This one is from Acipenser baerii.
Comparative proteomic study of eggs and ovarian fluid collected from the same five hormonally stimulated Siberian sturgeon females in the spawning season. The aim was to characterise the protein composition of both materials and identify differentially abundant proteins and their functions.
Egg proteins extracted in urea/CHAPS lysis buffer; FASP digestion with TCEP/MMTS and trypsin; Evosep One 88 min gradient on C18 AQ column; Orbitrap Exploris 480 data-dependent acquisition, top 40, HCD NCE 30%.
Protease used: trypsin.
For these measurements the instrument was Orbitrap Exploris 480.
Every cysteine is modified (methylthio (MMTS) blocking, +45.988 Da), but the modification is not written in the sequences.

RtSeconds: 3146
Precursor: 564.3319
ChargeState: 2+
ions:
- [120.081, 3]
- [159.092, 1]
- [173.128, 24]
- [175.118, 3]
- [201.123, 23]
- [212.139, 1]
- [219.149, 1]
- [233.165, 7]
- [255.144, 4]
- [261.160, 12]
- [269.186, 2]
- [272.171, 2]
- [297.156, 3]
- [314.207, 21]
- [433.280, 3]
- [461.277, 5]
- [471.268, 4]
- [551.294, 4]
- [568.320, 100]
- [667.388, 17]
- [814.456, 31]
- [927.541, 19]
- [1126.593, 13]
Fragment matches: 175.118 y1; 272.171 y2; 471.268 y5; 568.320 y6; 667.388 y7; 814.456 y8; 927.541 y9; 201.123 b2; 314.207 b3; 461.277 b4; 255.144 y2-17; 551.294 y6-17; 173.128 a2; 433.280 a4; 233.165 internal-LF-28; 261.160 internal-LF; 297.156 internal-PGAA; 120.081 imm F
Match: SILFVPGAAPR, 99%
Modifications: none | Molecular formula: C53H86N14O13 | Calculated monoisotopic mass: 1126.6499 Da | Precursor error: -0.6 ppm | Explained intensity: 94% | Bonds covered: 7 of 10 | Residues the ladder does not order: S1-I2, G7-A9